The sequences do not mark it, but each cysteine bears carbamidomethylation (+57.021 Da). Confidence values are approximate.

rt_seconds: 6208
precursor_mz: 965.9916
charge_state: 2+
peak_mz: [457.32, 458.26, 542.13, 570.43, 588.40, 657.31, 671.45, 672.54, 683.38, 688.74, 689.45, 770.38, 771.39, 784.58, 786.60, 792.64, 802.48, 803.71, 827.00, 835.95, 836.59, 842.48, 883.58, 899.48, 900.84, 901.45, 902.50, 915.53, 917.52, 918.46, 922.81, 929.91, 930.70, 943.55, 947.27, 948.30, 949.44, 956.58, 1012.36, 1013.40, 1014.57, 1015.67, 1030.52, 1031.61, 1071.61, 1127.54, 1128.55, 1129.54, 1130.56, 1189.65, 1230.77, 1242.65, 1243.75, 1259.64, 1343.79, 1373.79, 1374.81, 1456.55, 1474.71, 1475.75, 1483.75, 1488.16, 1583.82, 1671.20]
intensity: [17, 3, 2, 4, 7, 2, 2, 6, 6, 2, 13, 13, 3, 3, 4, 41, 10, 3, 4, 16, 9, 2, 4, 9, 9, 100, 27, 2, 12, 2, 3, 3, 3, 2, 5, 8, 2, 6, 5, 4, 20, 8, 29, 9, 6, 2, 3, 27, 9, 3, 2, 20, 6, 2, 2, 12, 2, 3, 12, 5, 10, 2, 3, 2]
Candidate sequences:
#1 FISPIMLDIPDTMPNAR [0.99]
Mods: none; Chemical formula: C86H139N21O25S2; Monoisotopic mass: 1929.9692 Da; Cleavages seen: 9 of 16; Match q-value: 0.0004; Protein: Vacuolar protein sorting-associated protein 9 (VPS9, P54787); Residues the ladder does not order: F1-I2, P4-I5, M6-L7, D11-T12, P14-R17
Peak labels: y4 (457.32); y4 13C (458.26); y5 (588.40); y6 or b6 (689.45); b7-H2O (784.58); y14^2 (792.64); b7 (802.48); y15^2 (835.95); b8-H2O (899.48); y8 (901.45); y8 13C (902.50); b8 (917.52); b8 13C (918.46); y9 (1014.57); y9 13C (1015.67); b9 (1030.52); b9 13C (1031.61); b10 (1127.54); y10 (1129.54); y10 13C (1130.56); y11 or b11 (1242.65); b12 (1343.79); y12 (1373.79); y12 13C (1374.81); b13 (1474.71); b13 13C (1475.75); y14 (1583.82)

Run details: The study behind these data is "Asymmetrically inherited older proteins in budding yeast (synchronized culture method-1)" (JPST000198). Organism: Saccharomyces cerevisiae. Experimental condition: material: mother cells; treatment: alpha-factor synchronization; time: one cell cycle after G1 release; fraction: fraction 3. The digestion used trypsin. The instrument used was LTQ Orbitrap. Fragment m/z values are accurate only to about 0.5.